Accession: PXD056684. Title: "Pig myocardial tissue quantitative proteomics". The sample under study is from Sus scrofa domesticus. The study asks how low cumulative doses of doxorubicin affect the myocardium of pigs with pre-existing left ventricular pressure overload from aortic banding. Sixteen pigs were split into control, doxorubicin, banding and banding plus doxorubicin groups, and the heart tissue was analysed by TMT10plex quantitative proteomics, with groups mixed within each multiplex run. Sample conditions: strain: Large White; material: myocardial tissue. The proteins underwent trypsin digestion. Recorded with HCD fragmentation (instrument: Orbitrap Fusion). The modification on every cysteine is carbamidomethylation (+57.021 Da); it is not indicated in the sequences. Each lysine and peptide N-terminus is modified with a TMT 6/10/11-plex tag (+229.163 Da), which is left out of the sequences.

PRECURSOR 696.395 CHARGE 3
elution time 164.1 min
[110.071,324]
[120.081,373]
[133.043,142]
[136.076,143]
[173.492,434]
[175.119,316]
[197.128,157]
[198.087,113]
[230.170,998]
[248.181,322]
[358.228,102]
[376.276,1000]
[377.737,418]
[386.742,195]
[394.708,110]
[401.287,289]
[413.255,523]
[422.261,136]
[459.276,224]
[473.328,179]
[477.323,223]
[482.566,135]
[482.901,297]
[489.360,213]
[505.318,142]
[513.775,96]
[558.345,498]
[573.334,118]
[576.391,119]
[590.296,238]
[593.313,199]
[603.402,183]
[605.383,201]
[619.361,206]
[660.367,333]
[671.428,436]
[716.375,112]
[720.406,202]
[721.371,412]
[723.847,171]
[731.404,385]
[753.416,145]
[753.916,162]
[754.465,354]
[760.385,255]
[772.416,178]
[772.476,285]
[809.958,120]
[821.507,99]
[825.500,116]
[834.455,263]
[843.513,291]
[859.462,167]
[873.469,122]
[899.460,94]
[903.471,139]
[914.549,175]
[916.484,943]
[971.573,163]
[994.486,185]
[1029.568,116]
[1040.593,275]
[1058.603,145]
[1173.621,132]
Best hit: QTVLTAAGSIGQASGDLLR
Posterior probability: 99%
Molecular formula: C86[13C]4H156N25[15N]O30
Matched intensity: 43%
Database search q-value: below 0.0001
Assigned peaks: 175.119 -> y(1) | 401.287 -> y(3) | 573.334 -> y(5) | 660.367 -> y(6) | 731.404 -> y(7) | 859.462 -> y(8) | 916.484 -> y(9) | 1029.568 -> y(10) | 1173.621 -> y(12) | 358.228 -> b(1) | 459.276 -> b(2) | 558.345 -> b(3) | 671.428 -> b(4) | 772.476 -> b(5) | 843.513 -> b(6) | 914.549 -> b(7) | 971.573 -> b(8) | 1058.603 -> b(9) | 899.460 -> y(9)-17 | 754.465 -> b(5)-18 | 825.500 -> b(6)-18 | 1040.593 -> b(9)-18 | 230.170 -> whole tag